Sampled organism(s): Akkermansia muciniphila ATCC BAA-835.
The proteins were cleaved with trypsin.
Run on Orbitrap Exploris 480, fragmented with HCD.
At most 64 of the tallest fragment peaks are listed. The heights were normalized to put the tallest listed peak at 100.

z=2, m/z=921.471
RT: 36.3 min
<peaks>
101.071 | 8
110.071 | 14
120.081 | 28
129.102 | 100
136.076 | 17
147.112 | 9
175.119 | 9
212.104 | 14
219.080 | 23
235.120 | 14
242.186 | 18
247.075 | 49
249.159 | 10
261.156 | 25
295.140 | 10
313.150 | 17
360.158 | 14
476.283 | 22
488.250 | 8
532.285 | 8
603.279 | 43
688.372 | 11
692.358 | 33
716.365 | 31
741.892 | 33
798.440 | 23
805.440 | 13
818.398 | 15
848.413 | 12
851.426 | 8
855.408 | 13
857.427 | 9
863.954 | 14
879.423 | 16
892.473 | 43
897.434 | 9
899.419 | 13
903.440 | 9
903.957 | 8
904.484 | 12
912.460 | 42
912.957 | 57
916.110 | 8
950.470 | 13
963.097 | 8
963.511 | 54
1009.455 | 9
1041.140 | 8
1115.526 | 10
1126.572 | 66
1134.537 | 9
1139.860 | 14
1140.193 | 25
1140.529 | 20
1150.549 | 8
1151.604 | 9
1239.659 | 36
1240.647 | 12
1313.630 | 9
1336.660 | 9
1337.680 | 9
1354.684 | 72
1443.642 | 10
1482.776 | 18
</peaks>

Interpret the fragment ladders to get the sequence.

The neutral mass of the precursor (m/z 921.471, 2+) is 1840.927 Da.

We read the y series from the C-terminus, starting from water plus a proton (19.018):
y1 147.112: +128.094 = K
y2 261.156: +114.044 = N
y4 476.283: +215.127 = perhaps K + S (order unknown)
y6 692.358: +216.075 = perhaps C + L/I, or D + T, or E + S (order unknown)
y7 805.440: +113.082 = L/I
y8 892.473: +87.033 = S
y9 963.511: +71.038 = A
y10 1126.572: +163.061 = Y
y11 1239.659: +113.087 = L/I
y12 1354.684: +115.025 = D
y13 1482.776: +128.092 = K
Between the last y ion and the whole peptide (MH+): 359.16 = a stretch of undetermined residues

b series, read from the N-terminus, starting from a proton (1.007):
b2 247.075: +246.068 = perhaps D + M (order unknown)
b3 360.158: +113.083 = L/I
b4 488.250: +128.092 = K
b5 603.279: +115.029 = D
b6 716.365: +113.086 = L/I
b7 879.423: +163.058 = Y
b8 950.470: +71.047 = A

Reading, N- to C-terminus: <246.068>LKDLYASL<216.075><215.127>NK (unresolved stretches are given as masses). Leu and Ile weigh the same, so both are written L.

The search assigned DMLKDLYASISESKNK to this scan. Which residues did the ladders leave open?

Gap 246.068 -> DM (246.067)
Gap 216.075 -> SE (216.075)
Gap 215.127 -> SK (215.127)
Whole peptide: calculated 1840.924 Da, measured 1840.927.

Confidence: 0.99
Fragment assignments:
- 147.112: y(1)
- 261.156: y(2)
- 476.283: y(4)
- 692.358: y(6)
- 805.440: y(7)
- 892.473: y(8)
- 963.511: y(9)
- 1126.572: y(10)
- 1239.659: y(11)
- 1354.684: y(12)
- 1482.776: y(13)
- 741.892: y(13)++
- 798.440: y(14)++
- 863.954: y(15)++
- 247.075: b(2)
- 360.158: b(3)
- 488.250: b(4)
- 603.279: b(5)
- 716.365: b(6)
- 879.423: b(7)
- 950.470: b(8)
- 848.413: b(15)++
- 129.102: y(1)-H2O
- 1336.660: y(12)-H2O
- 219.080: a(2)
- 688.372: a(6)
- 851.426: a(7)
- 912.460: precursor-H2O++
- 912.957: precursor-NH3++
- 242.186: internal-LK
- 136.076: Imm-Y